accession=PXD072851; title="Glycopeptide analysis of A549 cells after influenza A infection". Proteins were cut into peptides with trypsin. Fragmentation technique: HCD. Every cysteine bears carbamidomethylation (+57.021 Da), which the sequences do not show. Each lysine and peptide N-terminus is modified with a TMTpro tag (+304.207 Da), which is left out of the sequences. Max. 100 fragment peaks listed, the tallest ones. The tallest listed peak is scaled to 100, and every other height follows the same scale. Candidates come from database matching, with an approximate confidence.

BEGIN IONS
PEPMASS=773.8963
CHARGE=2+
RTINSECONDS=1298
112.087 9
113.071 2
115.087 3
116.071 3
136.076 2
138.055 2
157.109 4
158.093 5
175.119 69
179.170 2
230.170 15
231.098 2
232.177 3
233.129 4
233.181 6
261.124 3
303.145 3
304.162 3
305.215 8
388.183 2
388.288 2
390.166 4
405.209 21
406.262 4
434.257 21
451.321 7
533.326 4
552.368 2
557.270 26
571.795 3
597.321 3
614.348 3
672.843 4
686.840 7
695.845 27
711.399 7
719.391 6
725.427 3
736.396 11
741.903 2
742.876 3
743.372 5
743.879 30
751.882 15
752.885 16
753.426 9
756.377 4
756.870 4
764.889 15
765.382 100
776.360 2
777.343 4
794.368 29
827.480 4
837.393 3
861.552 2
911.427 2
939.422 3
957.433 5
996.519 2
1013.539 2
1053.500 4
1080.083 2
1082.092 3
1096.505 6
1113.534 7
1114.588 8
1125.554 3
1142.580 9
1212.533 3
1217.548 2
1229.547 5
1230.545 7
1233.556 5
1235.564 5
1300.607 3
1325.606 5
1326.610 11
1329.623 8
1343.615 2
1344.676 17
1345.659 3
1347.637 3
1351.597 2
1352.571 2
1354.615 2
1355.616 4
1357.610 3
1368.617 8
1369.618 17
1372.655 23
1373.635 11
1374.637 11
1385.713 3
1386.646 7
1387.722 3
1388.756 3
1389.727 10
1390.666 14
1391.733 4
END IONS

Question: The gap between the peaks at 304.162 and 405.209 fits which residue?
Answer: The difference is 101.047, which corresponds to threonine (T), residue mass 101.048.

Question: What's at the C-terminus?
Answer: Arginine (R)

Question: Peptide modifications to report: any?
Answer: No, none.

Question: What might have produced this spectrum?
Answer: EYRPYETER
Assignment confidence: almost certain

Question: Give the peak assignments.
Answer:
ion	m/z
imm. R-NH3	112.087
imm. Y	136.076
y1-H2O	157.109
y1-NH3	158.093
y1	175.119
internal ET	231.098
internal PY-CO	233.129
internal PY	261.124
y2	304.162
intact tag	305.215
y3-NH3	388.183
internal PYE	390.166
y3	405.209
a1	406.262
b1	434.257
y8++	557.270
b6++	571.795
b2	597.321
b8++	686.840
a3	725.427
b3-NH3	736.396
b3	753.426
precursor-H2O++	764.889
precursor-NH3++	765.382
y6-H2O	776.360
y6-NH3	777.343
y6	794.368
b5-NH3	996.519
b5	1013.539
y8-NH3	1096.505
y8	1113.534
a6	1114.588
b6-NH3	1125.554
b6	1142.580